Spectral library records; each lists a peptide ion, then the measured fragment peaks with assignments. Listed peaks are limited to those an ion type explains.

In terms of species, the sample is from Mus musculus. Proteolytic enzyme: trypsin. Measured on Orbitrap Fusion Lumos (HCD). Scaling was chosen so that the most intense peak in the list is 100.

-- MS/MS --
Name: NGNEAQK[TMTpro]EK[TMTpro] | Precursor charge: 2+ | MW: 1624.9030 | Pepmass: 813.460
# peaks
269.087 / 29 [b3-NH3];
305.214 / 71 [cleaved tag];
415.158 / 25 [b4];
451.319 / 91 [y1];
570.863 / 26 [y4^2];
580.362 / 73 [y2];
606.384 / 80 [y5^2];
670.907 / 43 [y6^2];
804.946 / 100 [p-NH3^2];
1012.662 / 52 [y3];
1046.557 / 75 [b7];
1175.593 / 63 [b8];
1211.768 / 26 [y5]
Assignment confidence: 0.99